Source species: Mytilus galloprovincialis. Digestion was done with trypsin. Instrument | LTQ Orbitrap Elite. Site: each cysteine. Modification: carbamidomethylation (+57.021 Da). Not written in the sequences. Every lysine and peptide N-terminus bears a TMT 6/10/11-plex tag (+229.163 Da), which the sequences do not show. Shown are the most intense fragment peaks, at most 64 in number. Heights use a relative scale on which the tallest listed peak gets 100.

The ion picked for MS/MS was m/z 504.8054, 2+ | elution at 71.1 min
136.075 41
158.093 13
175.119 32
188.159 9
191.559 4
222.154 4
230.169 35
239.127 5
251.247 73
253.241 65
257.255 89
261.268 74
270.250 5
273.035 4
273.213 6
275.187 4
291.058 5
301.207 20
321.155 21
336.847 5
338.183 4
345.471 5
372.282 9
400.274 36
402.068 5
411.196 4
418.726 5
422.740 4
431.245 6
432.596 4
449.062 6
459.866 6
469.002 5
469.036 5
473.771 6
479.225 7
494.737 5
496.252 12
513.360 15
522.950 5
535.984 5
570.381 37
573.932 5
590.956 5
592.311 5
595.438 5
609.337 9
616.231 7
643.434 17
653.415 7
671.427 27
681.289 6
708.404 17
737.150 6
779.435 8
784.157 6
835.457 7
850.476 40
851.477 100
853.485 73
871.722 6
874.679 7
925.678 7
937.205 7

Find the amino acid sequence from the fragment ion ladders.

Precursor at m/z 504.8054 and 2+, hence neutral mass 1007.596 Da.

Starting from water plus a proton (19.018), the y series reads from the C-terminus:
y1 175.119: +156.101 = R
y2 338.183: +163.064 = Y
y4 496.252: +158.069 = a gap consistent with A + S, or G + T
y5 609.337: +113.085 = L/I
y6 708.404: +99.067 = V
Whole peptide (MH+) minus the last y ion: 300.20 = A with the terminal +229.16

b fragments, read from the N-terminus, starting with one proton (1.007):
b1 301.207: +300.200 = A with the terminal +229.16
b2 400.274: +99.067 = V
b3 513.360: +113.086 = L/I
b4 570.381: +57.021 = G
b5 671.427: +101.046 = T
Remaining mass between the last b ion and MH+ - H2O: 319.17 = a gap consistent with R + Y

Assigned peptide AVIGTYR, theoretical mass 1007.597 Da. The mass differences alone cannot distinguish L from I.

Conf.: firm
Peak annotations:
immonium Y 136.075
y1-17 158.093
y1 175.119
intact tag 230.169
a1 273.213
b1 301.207
y2-17 321.155
y2 338.183
a2 372.282
b2 400.274
y4-17 479.225
y4 496.252
b3 513.360
b4 570.381
y5-17 592.311
y5 609.337
a5 643.434
b5-18 653.415
b5 671.427
y6 708.404